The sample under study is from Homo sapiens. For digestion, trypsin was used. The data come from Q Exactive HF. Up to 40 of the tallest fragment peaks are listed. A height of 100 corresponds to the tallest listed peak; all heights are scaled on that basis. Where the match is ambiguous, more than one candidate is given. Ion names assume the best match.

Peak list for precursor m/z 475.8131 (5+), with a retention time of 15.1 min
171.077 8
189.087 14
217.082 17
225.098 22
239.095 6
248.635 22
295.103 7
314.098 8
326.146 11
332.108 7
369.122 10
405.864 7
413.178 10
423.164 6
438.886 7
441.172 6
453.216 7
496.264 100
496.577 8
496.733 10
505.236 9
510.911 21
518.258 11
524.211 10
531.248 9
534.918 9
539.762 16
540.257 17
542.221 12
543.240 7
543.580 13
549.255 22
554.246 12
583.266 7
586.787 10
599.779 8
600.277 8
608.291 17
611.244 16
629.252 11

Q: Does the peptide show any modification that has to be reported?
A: Yes. To be listed: citrullination on R18.

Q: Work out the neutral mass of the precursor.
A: It is 2374.029 Da, since (m/z − 1.00728) × 5 gives that value.

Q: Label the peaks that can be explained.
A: 496.264 is y4; 225.098 is internal SH; 549.255 is y15^3; 248.635 is y4^2; 510.911 is y14^3; 608.291 is y11^2; 217.082 is internal SE; 539.762 is y10^2; 611.244 is b6-H2O; 189.087 is b2; 542.221 is b5; 629.252 is b6; 326.146 is b3; 524.211 is b5-H2O; 413.178 is b4; 531.248 is y10-NH3^2; 171.077 is b2-H2O; 600.277 is y11-NH3^2 iso1; 314.098 is internal DSE-H2O; 599.779 is y11-NH3^2; 405.864 is y11^3; 438.886 is y12^3; 332.108 is internal DSE; 441.172 is internal SHSE; 423.164 is b8^2

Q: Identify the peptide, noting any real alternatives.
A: TSHSESTDSEVHSGGSHR[Deamidated]PHSR - 90%